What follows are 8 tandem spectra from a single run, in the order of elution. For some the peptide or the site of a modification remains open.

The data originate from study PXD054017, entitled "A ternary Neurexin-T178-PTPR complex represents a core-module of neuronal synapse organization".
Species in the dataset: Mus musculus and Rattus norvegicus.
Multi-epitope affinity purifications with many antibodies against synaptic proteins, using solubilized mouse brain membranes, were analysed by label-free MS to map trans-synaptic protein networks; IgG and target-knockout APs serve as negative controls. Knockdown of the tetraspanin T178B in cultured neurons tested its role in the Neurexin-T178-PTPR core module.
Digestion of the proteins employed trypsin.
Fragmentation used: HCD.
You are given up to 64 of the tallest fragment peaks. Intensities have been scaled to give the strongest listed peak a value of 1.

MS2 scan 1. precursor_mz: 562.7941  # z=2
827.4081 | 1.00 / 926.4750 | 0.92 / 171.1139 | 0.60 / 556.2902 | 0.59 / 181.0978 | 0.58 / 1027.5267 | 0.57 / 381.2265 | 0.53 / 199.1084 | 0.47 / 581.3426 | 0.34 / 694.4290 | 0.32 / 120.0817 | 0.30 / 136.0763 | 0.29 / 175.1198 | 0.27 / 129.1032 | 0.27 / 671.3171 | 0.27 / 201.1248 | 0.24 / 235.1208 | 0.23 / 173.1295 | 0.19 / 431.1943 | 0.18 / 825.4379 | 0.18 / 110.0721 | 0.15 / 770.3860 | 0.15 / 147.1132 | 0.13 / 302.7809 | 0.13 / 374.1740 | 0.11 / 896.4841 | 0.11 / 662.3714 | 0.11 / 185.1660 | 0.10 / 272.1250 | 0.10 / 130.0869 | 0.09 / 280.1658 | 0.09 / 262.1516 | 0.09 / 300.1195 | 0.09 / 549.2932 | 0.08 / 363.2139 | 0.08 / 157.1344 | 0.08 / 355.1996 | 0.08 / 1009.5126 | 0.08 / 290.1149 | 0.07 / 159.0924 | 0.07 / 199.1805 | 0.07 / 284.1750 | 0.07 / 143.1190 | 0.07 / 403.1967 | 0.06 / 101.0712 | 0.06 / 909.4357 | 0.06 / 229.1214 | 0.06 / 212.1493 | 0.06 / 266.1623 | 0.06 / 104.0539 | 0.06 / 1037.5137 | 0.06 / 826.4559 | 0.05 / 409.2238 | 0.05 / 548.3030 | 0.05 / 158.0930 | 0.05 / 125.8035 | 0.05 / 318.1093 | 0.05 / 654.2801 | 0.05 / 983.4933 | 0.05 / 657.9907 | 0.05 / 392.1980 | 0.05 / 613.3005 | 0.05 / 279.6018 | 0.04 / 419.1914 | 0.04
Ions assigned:
175.12: y(1)
262.15: y(2)
409.22: y(3)
556.29: y(4)
671.32: y(5)
770.39: y(6)
827.41: y(7)
926.48: y(8)
1027.53: y(9)
199.11: b(2)
355.20: b(4)
158.09: y(1)-NH3
392.20: y(3)-NH3
1009.51: y(9)-H2O
181.10: b(2)-H2O
280.17: b(3)-H2O
171.11: a(2)
173.13: internal TV-CO
201.12: internal TV
272.13: internal GVD
419.19: internal GVDF
120.08: Imm-F
Rank 1: PTVGVDFFSR
How sure: 99%
Precursor mass error: +6.6 ppm | Precursor neutral mass: 1123.574 Da

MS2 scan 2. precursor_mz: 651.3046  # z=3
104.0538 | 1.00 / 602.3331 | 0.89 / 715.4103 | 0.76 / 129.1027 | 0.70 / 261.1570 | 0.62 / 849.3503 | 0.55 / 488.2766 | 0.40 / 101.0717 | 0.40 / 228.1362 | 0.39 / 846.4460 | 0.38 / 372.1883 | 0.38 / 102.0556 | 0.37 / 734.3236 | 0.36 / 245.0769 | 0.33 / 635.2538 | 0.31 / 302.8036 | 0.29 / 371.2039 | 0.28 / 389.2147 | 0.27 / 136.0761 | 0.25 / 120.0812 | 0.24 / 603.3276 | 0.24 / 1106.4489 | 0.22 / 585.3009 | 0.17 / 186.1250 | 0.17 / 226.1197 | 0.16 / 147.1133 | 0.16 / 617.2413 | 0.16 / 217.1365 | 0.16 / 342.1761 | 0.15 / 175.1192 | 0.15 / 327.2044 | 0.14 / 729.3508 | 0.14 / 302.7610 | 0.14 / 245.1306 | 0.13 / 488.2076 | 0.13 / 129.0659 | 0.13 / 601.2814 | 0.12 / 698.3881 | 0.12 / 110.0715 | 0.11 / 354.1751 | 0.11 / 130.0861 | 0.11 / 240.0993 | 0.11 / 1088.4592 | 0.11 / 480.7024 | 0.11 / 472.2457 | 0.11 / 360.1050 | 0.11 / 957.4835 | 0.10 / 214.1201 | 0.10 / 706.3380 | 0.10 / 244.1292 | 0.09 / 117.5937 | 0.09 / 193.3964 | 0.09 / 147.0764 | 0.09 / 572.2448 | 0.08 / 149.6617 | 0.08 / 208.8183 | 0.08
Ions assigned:
147.11: y(1)
261.16: y(2)
389.21: y(3)
488.28: y(4)
602.33: y(5)
715.41: y(6)
846.45: y(7)
635.25: b(5)
734.32: b(6)
849.35: b(7)
1106.45: b(9)
129.10: y(1)-H2O
130.09: y(1)-NH3
244.13: y(2)-NH3
371.20: y(3)-H2O
372.19: y(3)-NH3
585.30: y(5)-NH3
698.39: y(6)-NH3
957.48: y(8)-NH3
601.28: y(10)-NH3++
360.11: b(3)-H2O
488.21: b(4)-H2O
617.24: b(5)-H2O
186.13: internal NV-CO
214.12: internal NV
217.14: internal ML-CO
228.14: internal LN
245.08: internal DE
245.13: internal ML
327.20: internal LNV
342.18: internal NVQ
101.07: Imm-Q
102.06: Imm-E
104.05: Imm-M
Rank 1: (+27.99)-MSMKEVDEQMLNVQNK
How sure: 80%
Precursor neutral mass: 1950.892 Da

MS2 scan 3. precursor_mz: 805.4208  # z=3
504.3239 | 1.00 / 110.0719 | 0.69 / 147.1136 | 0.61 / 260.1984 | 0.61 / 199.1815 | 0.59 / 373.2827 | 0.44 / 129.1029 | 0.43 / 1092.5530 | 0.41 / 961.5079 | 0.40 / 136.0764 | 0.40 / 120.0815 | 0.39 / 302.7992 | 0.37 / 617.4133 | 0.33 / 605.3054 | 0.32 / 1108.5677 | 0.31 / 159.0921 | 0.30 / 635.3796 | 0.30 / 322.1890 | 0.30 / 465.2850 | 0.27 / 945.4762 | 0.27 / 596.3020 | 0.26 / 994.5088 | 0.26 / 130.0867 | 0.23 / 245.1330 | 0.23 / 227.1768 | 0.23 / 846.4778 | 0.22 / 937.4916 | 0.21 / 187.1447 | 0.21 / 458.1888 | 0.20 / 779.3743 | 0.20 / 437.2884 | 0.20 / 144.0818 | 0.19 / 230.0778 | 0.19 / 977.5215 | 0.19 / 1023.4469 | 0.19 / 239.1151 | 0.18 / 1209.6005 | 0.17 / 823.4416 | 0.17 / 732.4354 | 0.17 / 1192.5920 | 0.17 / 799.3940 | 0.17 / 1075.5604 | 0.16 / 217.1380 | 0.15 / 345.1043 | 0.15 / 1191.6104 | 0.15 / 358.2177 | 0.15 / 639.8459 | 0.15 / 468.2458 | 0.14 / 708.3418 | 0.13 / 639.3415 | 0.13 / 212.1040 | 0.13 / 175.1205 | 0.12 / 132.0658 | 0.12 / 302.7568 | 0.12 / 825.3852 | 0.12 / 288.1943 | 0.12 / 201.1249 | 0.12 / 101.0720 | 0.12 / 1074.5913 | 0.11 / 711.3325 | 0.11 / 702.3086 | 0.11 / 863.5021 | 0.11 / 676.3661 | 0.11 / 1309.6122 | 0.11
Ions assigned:
147.11: y(1)
260.20: y(2)
373.28: y(3)
187.14: y(3)++
504.32: y(4)
617.41: y(5)
732.44: y(6)
846.48: y(7)
961.51: y(8)
227.18: b(2)
129.10: y(1)-H2O
130.09: y(1)-NH3
199.18: a(2)
345.10: internal DND
358.22: internal IML
458.19: internal DNDI
110.07: Imm-H
136.08: Imm-Y
Rank 1: IIRHPDYN(+0.98)KDTVDNDIMLIK
How sure: 90%
Precursor mass error: +3.9 ppm | Precursor neutral mass: 2413.241 Da

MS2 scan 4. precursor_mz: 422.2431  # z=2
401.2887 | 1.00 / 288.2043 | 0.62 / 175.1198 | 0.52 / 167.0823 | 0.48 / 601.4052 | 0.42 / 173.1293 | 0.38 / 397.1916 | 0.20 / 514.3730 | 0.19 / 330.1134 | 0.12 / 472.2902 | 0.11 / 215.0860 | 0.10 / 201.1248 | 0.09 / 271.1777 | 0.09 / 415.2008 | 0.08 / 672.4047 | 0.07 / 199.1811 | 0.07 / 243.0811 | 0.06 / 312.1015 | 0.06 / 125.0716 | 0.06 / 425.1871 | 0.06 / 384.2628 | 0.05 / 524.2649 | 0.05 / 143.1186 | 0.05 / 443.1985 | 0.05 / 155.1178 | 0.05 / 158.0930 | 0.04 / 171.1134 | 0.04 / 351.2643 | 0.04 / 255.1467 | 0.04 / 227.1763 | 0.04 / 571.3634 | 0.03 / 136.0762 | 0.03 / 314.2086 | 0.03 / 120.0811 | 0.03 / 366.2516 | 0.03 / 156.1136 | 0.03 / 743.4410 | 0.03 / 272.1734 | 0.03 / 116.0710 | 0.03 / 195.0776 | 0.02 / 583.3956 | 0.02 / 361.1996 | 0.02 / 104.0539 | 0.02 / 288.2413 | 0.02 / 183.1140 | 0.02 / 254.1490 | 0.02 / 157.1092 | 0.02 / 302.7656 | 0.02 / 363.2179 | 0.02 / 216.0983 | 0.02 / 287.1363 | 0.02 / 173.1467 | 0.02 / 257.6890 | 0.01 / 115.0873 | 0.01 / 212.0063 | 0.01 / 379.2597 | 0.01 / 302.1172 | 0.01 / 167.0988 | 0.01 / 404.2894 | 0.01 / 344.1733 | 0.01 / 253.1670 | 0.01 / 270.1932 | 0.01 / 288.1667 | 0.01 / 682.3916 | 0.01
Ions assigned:
175.12: y(1)
288.20: y(2)
401.29: y(3)
514.37: y(4)
257.69: y(4)++
601.41: y(5)
243.08: b(2)
330.11: b(3)
443.20: b(4)
157.11: y(1)-H2O
158.09: y(1)-NH3
270.19: y(2)-H2O
271.18: y(2)-NH3
384.26: y(3)-NH3
583.40: y(5)-H2O
312.10: b(3)-H2O
425.19: b(4)-H2O
215.09: a(2)
302.12: a(3)
415.20: a(4)
173.13: internal SL-CO
183.11: internal SL-H2O
199.18: internal LL-CO
201.12: internal SL
227.18: internal LL
314.21: internal SLL
104.05: Imm-M
Rank 1: Q(-17.03)MSLLLR
How sure: 75%
Precursor neutral mass: 842.472 Da

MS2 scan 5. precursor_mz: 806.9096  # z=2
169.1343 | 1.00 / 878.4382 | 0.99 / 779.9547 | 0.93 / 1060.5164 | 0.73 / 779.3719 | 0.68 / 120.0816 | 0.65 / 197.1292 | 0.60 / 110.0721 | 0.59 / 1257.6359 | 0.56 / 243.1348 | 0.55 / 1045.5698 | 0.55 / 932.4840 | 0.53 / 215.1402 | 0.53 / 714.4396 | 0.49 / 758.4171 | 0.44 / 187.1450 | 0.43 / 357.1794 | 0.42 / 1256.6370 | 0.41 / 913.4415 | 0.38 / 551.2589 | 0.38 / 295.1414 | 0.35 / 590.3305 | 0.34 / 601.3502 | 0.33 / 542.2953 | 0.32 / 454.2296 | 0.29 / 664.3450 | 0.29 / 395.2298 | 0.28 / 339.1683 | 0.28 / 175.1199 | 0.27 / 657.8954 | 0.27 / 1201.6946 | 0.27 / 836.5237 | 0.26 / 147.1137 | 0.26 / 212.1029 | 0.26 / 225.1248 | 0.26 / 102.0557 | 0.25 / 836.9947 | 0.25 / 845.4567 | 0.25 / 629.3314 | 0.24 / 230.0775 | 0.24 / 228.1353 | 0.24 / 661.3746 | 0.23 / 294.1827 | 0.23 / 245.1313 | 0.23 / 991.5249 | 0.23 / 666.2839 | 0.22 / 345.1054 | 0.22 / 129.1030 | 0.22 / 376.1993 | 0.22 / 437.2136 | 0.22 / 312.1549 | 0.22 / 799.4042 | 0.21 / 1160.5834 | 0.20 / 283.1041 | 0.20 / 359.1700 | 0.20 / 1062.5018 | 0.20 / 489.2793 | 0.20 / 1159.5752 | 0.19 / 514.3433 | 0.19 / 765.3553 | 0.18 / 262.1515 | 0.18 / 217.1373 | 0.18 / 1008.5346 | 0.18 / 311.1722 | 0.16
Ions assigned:
147.11: y(1)
294.18: y(2)
395.23: y(3)
542.30: y(4)
799.40: y(6)
913.44: y(7)
1060.52: y(8)
1159.58: y(9)
1256.64: y(10)
243.13: b(2)
357.18: b(3)
454.23: b(4)
129.10: y(1)-H2O
225.12: b(2)-H2O
339.17: b(3)-H2O
102.06: a(1)
215.14: a(2)
311.17: internal NPV
120.08: Imm-F
1160.58: y(9) isotope
1257.64: y(10) isotope
Rank 1: (+27.99)-TLNPVFNEQFTFK
How sure: 70%
Could also be: T(+27.99)LNPVFNEQFTFK - 10%
Same sequence; the site is what is uncertain.
Precursor neutral mass: 1611.805 Da

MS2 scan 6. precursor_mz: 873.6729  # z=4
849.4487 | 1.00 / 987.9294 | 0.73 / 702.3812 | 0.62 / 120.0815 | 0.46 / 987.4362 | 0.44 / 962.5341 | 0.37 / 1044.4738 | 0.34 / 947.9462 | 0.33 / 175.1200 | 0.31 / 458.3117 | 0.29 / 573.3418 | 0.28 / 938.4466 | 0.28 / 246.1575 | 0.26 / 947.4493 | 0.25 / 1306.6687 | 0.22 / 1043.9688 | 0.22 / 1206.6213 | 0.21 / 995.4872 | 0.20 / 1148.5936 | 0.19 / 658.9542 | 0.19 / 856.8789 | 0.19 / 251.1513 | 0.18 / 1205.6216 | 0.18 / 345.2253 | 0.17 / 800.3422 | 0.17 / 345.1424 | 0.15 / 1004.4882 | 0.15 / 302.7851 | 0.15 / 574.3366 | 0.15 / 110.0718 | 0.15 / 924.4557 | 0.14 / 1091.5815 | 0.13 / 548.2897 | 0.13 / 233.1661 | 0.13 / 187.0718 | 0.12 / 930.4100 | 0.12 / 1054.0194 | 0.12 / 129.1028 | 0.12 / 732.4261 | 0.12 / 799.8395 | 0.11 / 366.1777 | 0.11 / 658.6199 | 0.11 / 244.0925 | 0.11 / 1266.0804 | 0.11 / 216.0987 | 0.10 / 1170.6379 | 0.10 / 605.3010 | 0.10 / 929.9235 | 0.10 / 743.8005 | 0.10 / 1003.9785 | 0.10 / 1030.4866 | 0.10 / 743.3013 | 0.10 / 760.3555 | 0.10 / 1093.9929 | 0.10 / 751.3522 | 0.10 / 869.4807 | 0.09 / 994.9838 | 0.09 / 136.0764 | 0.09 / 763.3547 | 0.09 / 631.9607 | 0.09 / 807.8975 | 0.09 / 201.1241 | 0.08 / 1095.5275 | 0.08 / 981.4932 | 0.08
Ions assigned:
175.12: y(1)
246.16: y(2)
345.23: y(3)
458.31: y(4)
573.34: y(5)
702.38: y(6)
849.45: y(7)
962.53: y(8)
1091.58: y(9)
1148.59: y(10)
1205.62: y(11)
1306.67: y(12)
251.15: b(2)
366.18: b(3)
743.30: b(12)++
799.84: b(13)++
929.92: b(15)++
987.44: b(16)++
658.62: b(16)+++
1043.97: b(17)++
548.29: b(5)-H3PO4
938.45: b(16)-H3PO4++
994.98: b(17)-H3PO4++
187.07: internal EG
201.12: internal IS
216.10: internal TGG
244.09: internal GGE
345.14: internal TGGE
110.07: Imm-H
120.08: Imm-F
136.08: Imm-Y
658.95: b(16)+++ isotope
743.80: b(12)++ isotope
800.34: b(13)++ isotope
987.93: b(16)++ isotope
995.49: b(17)-H3PO4++ isotope
1044.47: b(17)++ isotope
1206.62: y(11) isotope
Rank 1: LHDS(+79.97)ISEEGHHYLIFDLVTGGELFEDIVAR
How sure: 60%
Could also be: LHDSIS(+79.97)EEGHHYLIFDLVTGGELFEDIVAR - 30%
Same sequence; the site is what is uncertain.
Precursor neutral mass: 3490.662 Da

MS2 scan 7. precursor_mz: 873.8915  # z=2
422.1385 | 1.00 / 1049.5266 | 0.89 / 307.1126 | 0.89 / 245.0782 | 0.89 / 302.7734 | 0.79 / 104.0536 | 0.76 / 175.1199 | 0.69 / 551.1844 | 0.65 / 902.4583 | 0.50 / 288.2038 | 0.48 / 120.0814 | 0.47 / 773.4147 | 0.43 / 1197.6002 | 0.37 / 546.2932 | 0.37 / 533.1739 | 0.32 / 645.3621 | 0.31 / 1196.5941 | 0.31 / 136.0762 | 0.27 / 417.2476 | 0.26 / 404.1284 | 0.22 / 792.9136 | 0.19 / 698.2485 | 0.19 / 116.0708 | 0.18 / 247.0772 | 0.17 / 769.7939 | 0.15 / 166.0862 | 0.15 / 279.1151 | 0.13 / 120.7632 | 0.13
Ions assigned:
175.12: y(1)
288.20: y(2)
417.25: y(3)
546.29: y(4)
645.36: y(5)
773.41: y(6)
902.46: y(7)
1049.53: y(8)
1196.59: y(9)
307.11: b(2)
422.14: b(3)
551.18: b(4)
698.25: b(5)
404.13: b(3)-H2O
533.17: b(4)-H2O
279.12: a(2)
245.08: internal DE
247.08: internal MD
104.05: Imm-M
120.08: Imm-F
1197.60: y(9) isotope
Rank 1: (+27.99)-FMDEFFEQVEEIR
How sure: 90%
Precursor mass error: +4.4 ppm | Precursor neutral mass: 1745.768 Da

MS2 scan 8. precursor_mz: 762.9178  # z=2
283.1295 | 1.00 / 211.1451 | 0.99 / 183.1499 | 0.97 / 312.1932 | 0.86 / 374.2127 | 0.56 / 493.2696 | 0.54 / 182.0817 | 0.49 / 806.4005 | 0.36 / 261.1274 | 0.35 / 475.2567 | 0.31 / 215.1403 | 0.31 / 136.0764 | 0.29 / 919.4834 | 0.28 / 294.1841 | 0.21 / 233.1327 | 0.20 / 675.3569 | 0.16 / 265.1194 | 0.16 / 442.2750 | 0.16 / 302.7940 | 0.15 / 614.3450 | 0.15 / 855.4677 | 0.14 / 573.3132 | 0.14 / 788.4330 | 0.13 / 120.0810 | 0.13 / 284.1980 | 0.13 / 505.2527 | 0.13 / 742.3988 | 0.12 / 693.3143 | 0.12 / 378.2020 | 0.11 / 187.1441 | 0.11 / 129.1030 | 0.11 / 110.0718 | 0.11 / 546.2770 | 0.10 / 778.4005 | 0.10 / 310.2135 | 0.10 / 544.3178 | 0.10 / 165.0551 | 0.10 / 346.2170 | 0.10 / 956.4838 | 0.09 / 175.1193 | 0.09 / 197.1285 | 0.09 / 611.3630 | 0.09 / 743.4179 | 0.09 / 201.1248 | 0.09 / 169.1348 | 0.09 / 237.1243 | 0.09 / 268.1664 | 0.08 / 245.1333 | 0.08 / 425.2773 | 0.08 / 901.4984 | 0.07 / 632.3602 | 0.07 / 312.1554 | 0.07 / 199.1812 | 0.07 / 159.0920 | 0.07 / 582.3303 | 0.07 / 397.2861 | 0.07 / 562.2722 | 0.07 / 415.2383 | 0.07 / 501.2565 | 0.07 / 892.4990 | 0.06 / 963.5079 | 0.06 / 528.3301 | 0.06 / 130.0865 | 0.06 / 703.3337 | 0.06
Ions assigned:
182.08: y(1)
283.13: y(2)
493.27: y(4)
261.13: b(2)
374.21: b(3)
505.25: b(4)
693.31: b(6)
806.40: b(7)
919.48: b(8)
265.12: y(2)-H2O
378.20: y(3)-H2O
475.26: y(4)-H2O
197.13: b(2)-CH4SO
310.21: b(3)-CH4SO
742.40: b(7)-CH4SO
233.13: a(2)
346.22: a(3)
778.40: a(7)
284.20: internal GLL
294.18: internal PLT-H2O
312.19: internal PLT
415.24: internal MGLL
425.28: internal LPLT
136.08: Imm-Y
Rank 1: M(+15.99)LLMMGLLLPLTY
How sure: 98%
Precursor mass error: +2.9 ppm | Precursor neutral mass: 1523.821 Da